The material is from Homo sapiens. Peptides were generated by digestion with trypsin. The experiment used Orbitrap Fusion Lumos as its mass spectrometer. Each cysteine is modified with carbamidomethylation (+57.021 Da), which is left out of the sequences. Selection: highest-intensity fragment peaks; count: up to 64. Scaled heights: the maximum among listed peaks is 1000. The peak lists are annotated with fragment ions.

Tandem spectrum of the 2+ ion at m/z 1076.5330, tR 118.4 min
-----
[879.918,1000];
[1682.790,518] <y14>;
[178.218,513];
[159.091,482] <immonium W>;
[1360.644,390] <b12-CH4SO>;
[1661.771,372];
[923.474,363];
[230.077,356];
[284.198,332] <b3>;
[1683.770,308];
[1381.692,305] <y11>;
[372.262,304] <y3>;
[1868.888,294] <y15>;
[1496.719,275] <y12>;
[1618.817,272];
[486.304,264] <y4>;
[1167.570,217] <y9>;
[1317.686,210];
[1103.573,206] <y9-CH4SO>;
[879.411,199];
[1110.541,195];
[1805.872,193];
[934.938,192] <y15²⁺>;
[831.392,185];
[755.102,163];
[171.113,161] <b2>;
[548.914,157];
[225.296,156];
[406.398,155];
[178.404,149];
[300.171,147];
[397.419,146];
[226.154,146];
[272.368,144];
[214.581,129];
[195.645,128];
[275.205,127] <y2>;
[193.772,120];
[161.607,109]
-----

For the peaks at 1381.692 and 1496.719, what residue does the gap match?
The gap amounts to 115.027; the matching residue is aspartate (D) at residue mass 115.027.

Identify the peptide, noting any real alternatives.
* GIIWGEDTLM[+15.9949]EYLENPKK (prob. 0.99)

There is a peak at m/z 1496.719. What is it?
It is y12 at m/z 1496.719: the last 12 residues (DTLMEYLENPKK), charge 1+.

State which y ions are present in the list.
y2, y3, y4, y9, y11, y12, y14 and y15.

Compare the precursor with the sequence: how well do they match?
The computed m/z is 1076.5352; the error is therefore -2.0 ppm.